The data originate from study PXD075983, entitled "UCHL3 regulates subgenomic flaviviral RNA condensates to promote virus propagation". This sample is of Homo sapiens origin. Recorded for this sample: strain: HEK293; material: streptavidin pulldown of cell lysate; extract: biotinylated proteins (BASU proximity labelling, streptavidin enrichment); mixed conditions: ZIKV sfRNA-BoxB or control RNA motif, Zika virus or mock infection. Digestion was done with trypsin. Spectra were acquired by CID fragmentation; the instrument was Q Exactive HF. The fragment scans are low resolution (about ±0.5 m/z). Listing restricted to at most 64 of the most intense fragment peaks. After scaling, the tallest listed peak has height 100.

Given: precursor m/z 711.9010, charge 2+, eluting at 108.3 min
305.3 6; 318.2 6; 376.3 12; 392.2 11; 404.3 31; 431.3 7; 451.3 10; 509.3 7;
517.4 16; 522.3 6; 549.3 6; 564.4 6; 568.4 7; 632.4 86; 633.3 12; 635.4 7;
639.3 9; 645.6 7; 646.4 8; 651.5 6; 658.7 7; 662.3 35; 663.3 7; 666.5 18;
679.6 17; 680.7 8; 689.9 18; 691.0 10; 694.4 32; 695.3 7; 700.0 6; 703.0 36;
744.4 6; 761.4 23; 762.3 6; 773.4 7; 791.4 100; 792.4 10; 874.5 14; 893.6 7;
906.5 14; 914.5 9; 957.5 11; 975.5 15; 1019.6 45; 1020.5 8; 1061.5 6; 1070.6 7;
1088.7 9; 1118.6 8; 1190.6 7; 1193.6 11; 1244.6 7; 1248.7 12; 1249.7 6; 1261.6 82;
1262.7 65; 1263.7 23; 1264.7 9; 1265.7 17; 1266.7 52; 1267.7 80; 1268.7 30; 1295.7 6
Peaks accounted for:
* 791.4 = y6
* 632.4 = b3
* 1019.6 = y8
* 703.0 = parent-H2O^2+
* 662.3 = y5
* 404.3 = b1
* 761.4 = b4
* 517.4 = b2
* 975.5 = b6
* 906.5 = y7
* 874.5 = b5
* 376.3 = a1
* 1248.7 = b8
* 633.3 = b3 isotope
* 957.5 = b6-H2O
* 792.4 = y6 isotope
* 1088.7 = b7
* 1020.5 = y8 isotope
* 663.3 = y5 isotope
* 1070.6 = b7-H2O
* 431.3 = y3-NH3
* 773.4 = y6-H2O
* 549.3 = y4
* 318.2 = y2-NH3
* 744.4 = b4-NH3
* 762.3 = b4 isotope
* 1249.7 = b8 isotope
Peptide: (tmtpro)-VLDELTLC(cam)R (70%); (tmtpro)-VLDEITLC(cam)R (30%)
These differ only by I and L, which have the same mass.